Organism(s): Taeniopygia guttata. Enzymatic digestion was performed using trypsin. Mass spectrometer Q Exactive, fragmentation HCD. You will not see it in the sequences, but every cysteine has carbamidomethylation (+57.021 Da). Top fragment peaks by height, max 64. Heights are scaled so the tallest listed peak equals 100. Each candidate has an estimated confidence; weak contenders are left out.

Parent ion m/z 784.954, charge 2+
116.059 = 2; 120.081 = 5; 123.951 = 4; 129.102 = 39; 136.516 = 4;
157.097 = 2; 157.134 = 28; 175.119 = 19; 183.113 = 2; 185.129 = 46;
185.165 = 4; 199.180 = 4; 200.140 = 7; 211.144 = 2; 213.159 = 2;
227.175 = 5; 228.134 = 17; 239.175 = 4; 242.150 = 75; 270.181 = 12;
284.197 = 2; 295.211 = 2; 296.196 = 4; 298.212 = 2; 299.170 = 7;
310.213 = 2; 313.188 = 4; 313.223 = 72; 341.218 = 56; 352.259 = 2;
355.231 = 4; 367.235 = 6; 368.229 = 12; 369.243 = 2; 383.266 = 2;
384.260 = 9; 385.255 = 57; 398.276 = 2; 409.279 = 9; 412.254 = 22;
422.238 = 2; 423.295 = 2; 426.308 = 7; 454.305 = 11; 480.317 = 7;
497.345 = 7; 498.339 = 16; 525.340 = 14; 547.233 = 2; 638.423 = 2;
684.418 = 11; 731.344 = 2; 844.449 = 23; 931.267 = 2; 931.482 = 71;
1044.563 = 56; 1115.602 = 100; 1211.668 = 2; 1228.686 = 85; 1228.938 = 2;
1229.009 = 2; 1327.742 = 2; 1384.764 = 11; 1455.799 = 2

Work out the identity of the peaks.
y1 +R 175.119; y3 +PL 385.255; y4 +L 498.339; y5 +W 684.418; y6 +C 844.449; y7 +S 931.482; y8 +L 1044.563; y9 +A 1115.602; y10 +I 1228.686; y11 +V 1327.742; y12 +G 1384.764; b2 +LA 185.129; b3 +G 242.150; b4 +V 341.218; b5 +I 454.305; b6 +A 525.340; b7 +L 638.423; y3-NH3 368.229; y10-NH3 1211.668; a2 157.134; a4 313.223; a5 426.308; a6 497.345; int(GV-CO) 129.102; int(GV) 157.097; int(VI-CO) 185.165; int(LP) 211.144; int(VI) 213.159; int(AGV) 228.134; int(GVI) 270.181; int(VIA) 284.197; int(IAL) 298.212; int(LSCW) 547.233

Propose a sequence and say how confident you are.
LAGVIALSCWLPLR - secure

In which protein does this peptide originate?
Acyl-protein thioesterase 1 (LYPLA1, A0A674HNX0), residues 136 to 149.

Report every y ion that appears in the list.
y1, y3, y4, y5, y6, y7, y8, y9, y10, y11 and y12.